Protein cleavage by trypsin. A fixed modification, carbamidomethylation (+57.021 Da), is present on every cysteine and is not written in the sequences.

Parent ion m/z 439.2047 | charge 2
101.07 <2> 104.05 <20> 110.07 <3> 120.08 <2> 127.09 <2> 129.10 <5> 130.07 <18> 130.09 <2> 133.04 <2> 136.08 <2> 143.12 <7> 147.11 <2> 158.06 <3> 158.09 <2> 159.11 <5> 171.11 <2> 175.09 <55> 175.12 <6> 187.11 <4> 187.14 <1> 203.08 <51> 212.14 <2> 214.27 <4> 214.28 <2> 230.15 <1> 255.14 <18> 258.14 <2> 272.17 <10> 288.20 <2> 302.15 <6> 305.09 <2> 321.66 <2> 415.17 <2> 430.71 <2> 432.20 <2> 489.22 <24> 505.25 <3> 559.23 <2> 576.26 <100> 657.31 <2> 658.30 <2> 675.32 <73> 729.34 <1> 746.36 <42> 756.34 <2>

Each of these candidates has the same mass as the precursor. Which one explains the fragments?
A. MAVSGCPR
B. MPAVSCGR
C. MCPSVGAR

Result: A, MAVSGCPR.

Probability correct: 99%
Annotated peaks: 175.12 is y1 | 272.17 is y2 | 432.20 is y3 | 489.22 is y4 | 576.26 is y5 | 675.32 is y6 | 746.36 is y7 | 203.08 is b2 | 302.15 is b3 | 158.09 is y1-17 | 255.14 is y2-17 | 415.17 is y3-17 | 559.23 is y5-17 | 657.31 is y6-18 | 658.30 is y6-17 | 729.34 is y7-17 | 175.09 is a2 | 143.12 is int. AV-28 | 159.11 is int. VS-28 | 171.11 is int. AV | 187.11 is int. VS | 258.14 is int. AVS | 305.09 is int. SGC | 104.05 is immonium M | 133.04 is immonium C(cam)